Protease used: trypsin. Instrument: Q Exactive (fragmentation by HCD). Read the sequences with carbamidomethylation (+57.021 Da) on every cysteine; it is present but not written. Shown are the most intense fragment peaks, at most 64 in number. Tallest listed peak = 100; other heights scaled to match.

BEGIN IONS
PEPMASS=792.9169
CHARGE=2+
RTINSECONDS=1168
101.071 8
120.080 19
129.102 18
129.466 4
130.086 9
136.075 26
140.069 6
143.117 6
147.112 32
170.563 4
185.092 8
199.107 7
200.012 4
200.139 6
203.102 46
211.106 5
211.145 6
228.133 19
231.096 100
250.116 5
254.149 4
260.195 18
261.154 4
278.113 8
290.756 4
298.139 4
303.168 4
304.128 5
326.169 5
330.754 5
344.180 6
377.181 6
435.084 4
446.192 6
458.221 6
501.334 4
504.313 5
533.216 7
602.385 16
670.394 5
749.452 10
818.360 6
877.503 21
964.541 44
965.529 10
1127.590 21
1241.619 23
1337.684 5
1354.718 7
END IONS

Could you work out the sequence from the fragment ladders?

Precursor at m/z 792.9169 and 2+, hence neutral mass 1583.819 Da.

In the y series, reading runs from the C-terminus and begins at water plus a proton (19.018):
y1 147.112: +128.094 = K
y2 260.195: +113.083 = L/I
y4 501.334: +241.139 = possibly L/I + Q (order not shown)
y5 602.385: +101.051 = T
y6 749.452: +147.067 = F
y7 877.503: +128.051 = Q
y8 964.541: +87.038 = S
y(n) 1354.718: +390.177 = a stretch of undetermined residues
Remaining mass between the last y ion and MH+: 230.11 = possibly E + T, or M + V (order not shown)

b series read N-terminus first; origin at a proton (1.007):
b2 231.096: +230.089 = possibly E + T (order not shown)
b3 344.180: +113.084 = L/I
b4 458.221: +114.041 = N

The complement of y 964.541 lies 163.07 from b 458.221: Y

From these steps alone: (230.089 Da)LNYSQFT(241.139 Da)LK. Read L as L or I.

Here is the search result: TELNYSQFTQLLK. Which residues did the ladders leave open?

TE accounts for the 230.089 gap (calc. 230.090).
QL accounts for the 241.139 gap (calc. 241.143).
The peptide's calculated mass is 1583.820 Da.

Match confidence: confident
Peak annotations: 101.071 = imm. Q, 120.080 = imm. F, 129.102 = y1-H2O, 130.086 = y1-NH3, 136.075 = imm. Y, 147.112 = y1, 200.139 = int. LN-CO, 203.102 = a2, 228.133 = int. LN, 231.096 = b2, 250.116 = int. NY-CO, 260.195 = y2, 278.113 = int. NY, 326.169 = b3-H2O, 344.180 = b3, 377.181 = int. QFT, 458.221 = b4, 501.334 = y4, 602.385 = y5, 749.452 = y6, 818.360 = b7-H2O, 877.503 = y7, 964.541 = y8, 1354.718 = y11